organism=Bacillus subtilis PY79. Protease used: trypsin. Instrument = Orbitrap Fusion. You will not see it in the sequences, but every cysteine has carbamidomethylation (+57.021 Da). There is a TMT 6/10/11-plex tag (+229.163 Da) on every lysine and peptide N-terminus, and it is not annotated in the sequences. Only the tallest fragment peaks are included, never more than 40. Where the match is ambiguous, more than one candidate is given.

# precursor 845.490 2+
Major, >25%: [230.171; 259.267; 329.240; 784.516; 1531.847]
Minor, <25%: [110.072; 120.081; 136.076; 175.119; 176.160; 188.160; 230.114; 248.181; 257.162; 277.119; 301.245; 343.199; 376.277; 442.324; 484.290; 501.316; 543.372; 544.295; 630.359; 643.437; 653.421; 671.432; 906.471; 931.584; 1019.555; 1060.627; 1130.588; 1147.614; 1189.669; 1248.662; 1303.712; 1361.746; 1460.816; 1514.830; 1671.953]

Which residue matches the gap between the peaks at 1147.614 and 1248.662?
Gap 101.048: threonine (T), residue mass 101.048.

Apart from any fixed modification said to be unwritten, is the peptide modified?
No.

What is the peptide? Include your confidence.
VITQLFEENLVR (0.99)

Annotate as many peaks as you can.
120.081 = imm. F | 175.119 = y1 | 230.114 = int. TQ | 230.171 = tag ion | 257.162 = y2-NH3 | 277.119 = int. FE | 301.245 = a1 | 329.240 = b1 | 343.199 = int. ITQ | 442.324 = b2 | 484.290 = y4-NH3 | 501.316 = y4 | 543.372 = b3 | 630.359 = y5 | 643.437 = a4 | 653.421 = b4-H2O | 671.432 = b4 | 784.516 = b5 | 906.471 = y7 | 931.584 = b6 | 1019.555 = y8 | 1060.627 = b7 | 1130.588 = y9-NH3 | 1147.614 = y9 | 1189.669 = b8 | 1248.662 = y10 | 1303.712 = b9 | 1361.746 = y11

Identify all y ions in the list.
y1, y4, y5, y7, y8, y9, y10 and y11.

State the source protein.
DNA ligase (ligA, O31498), residues 453 to 464.

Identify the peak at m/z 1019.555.
That peak, m/z 1019.555, is y8: the last 8 residues (LFEENLVR), charge 1+.

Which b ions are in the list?
b1, b2, b3, b4, b5, b6, b7, b8 and b9.